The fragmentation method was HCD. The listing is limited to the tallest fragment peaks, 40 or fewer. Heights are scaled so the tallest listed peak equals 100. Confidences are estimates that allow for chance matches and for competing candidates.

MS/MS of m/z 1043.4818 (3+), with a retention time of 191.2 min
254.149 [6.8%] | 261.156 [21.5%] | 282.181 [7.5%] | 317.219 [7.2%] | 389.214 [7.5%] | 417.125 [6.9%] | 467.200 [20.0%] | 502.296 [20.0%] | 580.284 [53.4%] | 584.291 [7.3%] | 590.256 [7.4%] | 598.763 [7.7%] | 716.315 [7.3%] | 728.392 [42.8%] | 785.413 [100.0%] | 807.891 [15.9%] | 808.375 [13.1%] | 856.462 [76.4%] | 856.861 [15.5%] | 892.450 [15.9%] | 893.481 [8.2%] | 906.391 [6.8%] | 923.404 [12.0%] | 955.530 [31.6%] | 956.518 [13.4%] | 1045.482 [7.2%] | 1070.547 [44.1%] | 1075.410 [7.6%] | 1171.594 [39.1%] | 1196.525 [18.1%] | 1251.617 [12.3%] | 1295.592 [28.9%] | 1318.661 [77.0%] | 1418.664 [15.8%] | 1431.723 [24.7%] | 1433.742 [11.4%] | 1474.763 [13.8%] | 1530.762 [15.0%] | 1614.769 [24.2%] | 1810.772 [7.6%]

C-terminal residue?
Lysine (K).

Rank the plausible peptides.
SQHNLPMDC[+57.0215]LVDEDGVFTDVAGPELQNK
Chance of being right: 99%

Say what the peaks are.
y2 (261.156) | y3 (389.214) | DEDG internal (417.125) | b4 (467.200) | y4 (502.296) | b5 (580.284) | b10++ (598.763) | PMDC[+57.0215]LV internal (716.315) | y6 (728.392) | y7 (785.413) | b7 (808.375) | b8 (923.404) | y10 (1070.547) | y11 (1171.594) | b10 (1196.525) | b11 (1295.592) | y12 (1318.661) | y14 (1474.763) | b16 (1810.772)

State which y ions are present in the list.
y2, y3, y4, y6, y7, y10, y11, y12 and y14.